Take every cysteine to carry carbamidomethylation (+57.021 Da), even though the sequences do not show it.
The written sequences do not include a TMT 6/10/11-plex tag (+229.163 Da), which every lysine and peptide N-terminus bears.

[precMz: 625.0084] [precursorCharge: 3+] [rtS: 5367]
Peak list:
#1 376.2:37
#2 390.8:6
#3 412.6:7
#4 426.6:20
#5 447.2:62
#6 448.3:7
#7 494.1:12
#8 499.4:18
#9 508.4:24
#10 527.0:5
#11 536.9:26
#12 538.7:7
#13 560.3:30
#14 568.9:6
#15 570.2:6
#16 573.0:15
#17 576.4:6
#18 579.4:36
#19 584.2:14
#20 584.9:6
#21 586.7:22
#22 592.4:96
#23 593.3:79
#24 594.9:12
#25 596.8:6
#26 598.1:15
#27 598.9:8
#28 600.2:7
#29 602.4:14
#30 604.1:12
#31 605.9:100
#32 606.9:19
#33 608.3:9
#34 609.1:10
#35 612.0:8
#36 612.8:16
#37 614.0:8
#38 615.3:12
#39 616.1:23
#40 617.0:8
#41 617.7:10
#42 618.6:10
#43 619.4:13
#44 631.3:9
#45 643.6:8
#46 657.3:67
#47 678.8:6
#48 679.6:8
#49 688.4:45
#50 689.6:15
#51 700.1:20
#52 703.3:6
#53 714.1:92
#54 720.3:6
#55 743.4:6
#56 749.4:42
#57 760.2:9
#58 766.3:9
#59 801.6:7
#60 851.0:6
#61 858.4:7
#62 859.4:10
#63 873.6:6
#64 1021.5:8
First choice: RNS(+79.97)NAYGIGALAK
Match confidence: low
Alternative assignments: RNSNAY(+79.97)GIGALAK, very low
Too few site-determining ions to place the modification firmly.
Observed mass: 1872.003 Da
Matched peaks under the best match:
y1: 376.2
b5 2+: 426.6
y2: 447.2
y2 M+1: 448.3
b6 2+: 508.4
b7 2+: 536.9
y3: 560.3
b9-H3PO4 2+: 573.0
p-H3PO4 3+: 592.4
y10 2+: 604.1
b10-H3PO4 2+: 608.3
b9-H2O 2+: 612.8
y4: 631.3
b10 2+: 657.3
y5: 688.4
b11 2+: 714.1
b12 2+: 749.4
y6: 801.6
y7: 858.4
y8: 1021.5

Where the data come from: The study's record names Homo sapiens and Mus musculus. Sample conditions: material: hippocampus; tmt channels: Ubqln2 knockout and wild type littermates mixed; method: TMT10-plex SPS-MS3, Orbitrap Fusion; fraction: 8. Digested with trypsin. Fragmentation mode: CID. Expect fragment mass errors of up to 0.5 m/z.